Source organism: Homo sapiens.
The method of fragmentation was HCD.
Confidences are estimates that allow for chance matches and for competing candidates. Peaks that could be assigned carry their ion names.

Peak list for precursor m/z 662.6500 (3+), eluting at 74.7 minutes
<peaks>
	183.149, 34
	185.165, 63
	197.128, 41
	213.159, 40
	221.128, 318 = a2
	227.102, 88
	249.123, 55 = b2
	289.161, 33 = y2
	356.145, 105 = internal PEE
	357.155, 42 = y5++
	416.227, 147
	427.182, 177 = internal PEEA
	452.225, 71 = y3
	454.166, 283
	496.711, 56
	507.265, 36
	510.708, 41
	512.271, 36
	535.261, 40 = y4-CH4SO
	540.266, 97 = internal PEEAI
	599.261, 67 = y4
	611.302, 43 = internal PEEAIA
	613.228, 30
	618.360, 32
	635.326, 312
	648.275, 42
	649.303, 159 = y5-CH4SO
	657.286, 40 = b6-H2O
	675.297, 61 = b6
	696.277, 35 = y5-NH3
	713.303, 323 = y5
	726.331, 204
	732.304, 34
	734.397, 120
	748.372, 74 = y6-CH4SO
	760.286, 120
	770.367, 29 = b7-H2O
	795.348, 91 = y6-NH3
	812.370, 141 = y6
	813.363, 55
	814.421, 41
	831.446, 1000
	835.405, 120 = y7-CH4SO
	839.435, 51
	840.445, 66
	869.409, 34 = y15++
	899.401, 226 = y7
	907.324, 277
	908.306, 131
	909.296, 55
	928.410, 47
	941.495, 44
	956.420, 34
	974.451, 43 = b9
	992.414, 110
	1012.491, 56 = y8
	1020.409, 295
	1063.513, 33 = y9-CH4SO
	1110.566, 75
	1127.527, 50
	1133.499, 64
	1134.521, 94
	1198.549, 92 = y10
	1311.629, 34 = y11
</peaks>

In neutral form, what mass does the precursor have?
That works out to 1984.928 Da: (m/z − 1.00728) × 3.

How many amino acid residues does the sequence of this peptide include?
A total of 17 residues.

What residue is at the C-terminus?
R, arginine.

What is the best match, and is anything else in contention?
TFPEEAIADLSVNM(+15.99)YNR (0.99)

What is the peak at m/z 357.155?
m/z 357.155 is y5++: the last 5 residues (NMYNR), charge 2+.

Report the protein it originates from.
Neuroserpin (SERPINI1, Q99574), residues 20 to 36.

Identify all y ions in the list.
y2, y3, y4, y5, y6, y7, y8, y10, y11 and y15.

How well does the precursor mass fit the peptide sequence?
The calculated m/z equals 662.6473; accordingly, the error equals +4.1 ppm.